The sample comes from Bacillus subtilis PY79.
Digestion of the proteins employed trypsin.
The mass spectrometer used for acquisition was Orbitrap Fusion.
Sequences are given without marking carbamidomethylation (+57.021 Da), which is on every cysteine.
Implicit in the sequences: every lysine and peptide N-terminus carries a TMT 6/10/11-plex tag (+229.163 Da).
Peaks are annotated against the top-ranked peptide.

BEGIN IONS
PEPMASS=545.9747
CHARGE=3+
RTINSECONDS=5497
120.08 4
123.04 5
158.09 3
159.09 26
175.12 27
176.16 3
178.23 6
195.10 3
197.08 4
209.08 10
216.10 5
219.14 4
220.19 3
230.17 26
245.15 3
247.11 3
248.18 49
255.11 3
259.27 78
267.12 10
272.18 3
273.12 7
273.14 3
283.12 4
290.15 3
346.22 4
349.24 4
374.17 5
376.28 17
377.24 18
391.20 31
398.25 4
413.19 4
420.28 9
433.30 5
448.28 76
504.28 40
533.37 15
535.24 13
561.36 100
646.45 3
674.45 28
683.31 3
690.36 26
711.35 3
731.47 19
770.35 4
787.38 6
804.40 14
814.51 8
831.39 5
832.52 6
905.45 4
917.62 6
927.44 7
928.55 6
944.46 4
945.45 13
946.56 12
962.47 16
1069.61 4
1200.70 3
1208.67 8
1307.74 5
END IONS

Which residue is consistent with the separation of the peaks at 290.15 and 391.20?
The distance between the peaks is 101.05, which fits the residue mass of threonine (T), 101.05.

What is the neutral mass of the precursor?
The value is 1634.902 Da, the product of (m/z − 1.00728) and 3.

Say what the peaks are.
175.12 -> y1 | 290.15 -> y2 | 391.20 -> y3 | 504.28 -> y4 | 690.36 -> y5 | 804.40 -> y6 | 905.45 -> y7 | 962.47 -> y8 | 377.24 -> b1 | 448.28 -> b2 | 561.36 -> b3 | 674.45 -> b4 | 731.47 -> b5 | 832.52 -> b6 | 946.56 -> b7 | 158.09 -> y1-NH3 | 273.12 -> y2-NH3 | 374.17 -> y3-NH3 | 787.38 -> y6-NH3 | 944.46 -> y8-H2O | 945.45 -> y8-NH3 | 814.51 -> b6-H2O | 928.55 -> b7-H2O | 349.24 -> a1 | 420.28 -> a2 | 533.37 -> a3 | 646.45 -> a4 | 216.10 -> internal-TN | 120.08 -> Imm-F | 159.09 -> Imm-W | 230.17 -> intact tag

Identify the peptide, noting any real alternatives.
#1 FAIIGTNWITDR, probability 0.99

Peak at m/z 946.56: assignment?
m/z 946.56 is due to b7, that is, the first 7 residues (FAIIGTN), charge 1+.

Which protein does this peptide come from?
scyllo-inositol 2-dehydrogenase (NADP(+)) IolU (iolU, O05265), residues 4 to 15.

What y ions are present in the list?
y1, y2, y3, y4, y5, y6, y7 and y8.

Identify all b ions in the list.
b1, b2, b3, b4, b5, b6 and b7.